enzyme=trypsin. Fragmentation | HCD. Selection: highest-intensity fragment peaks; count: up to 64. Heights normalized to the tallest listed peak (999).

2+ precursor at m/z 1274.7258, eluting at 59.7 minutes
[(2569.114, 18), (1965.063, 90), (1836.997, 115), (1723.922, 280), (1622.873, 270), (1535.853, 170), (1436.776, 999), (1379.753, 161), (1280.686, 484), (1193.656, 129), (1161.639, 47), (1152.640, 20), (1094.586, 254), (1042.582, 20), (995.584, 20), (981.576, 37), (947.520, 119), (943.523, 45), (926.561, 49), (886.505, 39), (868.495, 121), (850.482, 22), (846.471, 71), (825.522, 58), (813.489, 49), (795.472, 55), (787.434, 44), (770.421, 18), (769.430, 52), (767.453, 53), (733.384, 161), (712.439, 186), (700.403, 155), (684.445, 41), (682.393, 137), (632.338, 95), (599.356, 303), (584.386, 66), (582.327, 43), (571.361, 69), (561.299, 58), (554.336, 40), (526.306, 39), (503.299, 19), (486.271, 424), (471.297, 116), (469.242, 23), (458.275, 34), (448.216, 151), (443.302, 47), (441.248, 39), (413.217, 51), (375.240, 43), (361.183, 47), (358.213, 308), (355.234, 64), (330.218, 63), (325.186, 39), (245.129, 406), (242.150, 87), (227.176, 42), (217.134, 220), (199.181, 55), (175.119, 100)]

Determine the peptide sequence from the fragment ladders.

The precursor m/z of 1274.7258 at charge 2+ translates to a neutral mass of 2547.437 Da.

y ions: C-terminus first, starting mass water plus a proton (19.018):
y1 175.119: +156.101 = R
y 361.183: +186.064 = tentatively W, or A + D, or E + G, order unknown
y 448.216: +87.033 = S
y 561.299: +113.083 = L/I
y 632.338: +71.039 = A
y 733.384: +101.046 = T
y 846.471: +113.087 = L/I
y 947.520: +101.049 = T
y 1094.586: +147.066 = F
y 1193.656: +99.070 = V
y 1280.686: +87.030 = S
y 1379.753: +99.067 = V
y 1436.776: +57.023 = G
y 1535.853: +99.077 = V
y 1622.873: +87.020 = S
y 1723.922: +101.049 = T
y 1836.997: +113.075 = L/I
y 1965.063: +128.066 = Q
Subtracting the last y ion from MH+: 583.38 = unidentified residues

b series (read from the N-terminus; start 1.007, a proton):
b2 227.176: +226.169 = possibly L/I + L/I
b4 471.297: +244.121 = tentatively F + P, or L/I + M, order unknown
b5 584.386: +113.089 = L/I
b6 712.439: +128.053 = Q
b7 825.522: +113.083 = L/I

What the steps support is (226.169 Da)(244.121 Da)LQLTSVGVSVFTLTALS(186.064 Da)R; they leave the rest open. Mass does not tell L from I, so L stands for either.

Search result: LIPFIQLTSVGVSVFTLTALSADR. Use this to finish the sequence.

- LI: calculated 226.168, observed 226.169
- PF: calculated 244.121, observed 244.121
- AD: calculated 186.064, observed 186.064
Whole peptide: calculated 2547.431 Da, measured 2547.437.

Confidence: 99%
Annotation:
175.12 y1
199.18 a2
217.13 internal PF-CO
227.18 b2
242.15 internal IQ
245.13 internal PF
355.23 internal IQL
358.21 internal IPF
361.18 y3
443.30 a4
448.22 y4
471.30 b4
486.27 internal PFIQ
561.30 y5
584.39 b5
599.36 internal PFIQL
632.34 y6
684.45 a6
700.40 internal PFIQLT
712.44 b6
733.38 y7
825.52 b7
846.47 y8
947.52 y9
995.58 b9-H2O
1094.59 y10
1152.64 y22-H2O 2+
1161.64 y22 2+
1193.66 y11
1280.69 y12
1379.75 y13
1436.78 y14
1535.85 y15
1622.87 y16
1723.92 y17
1837.00 y18
1965.06 y19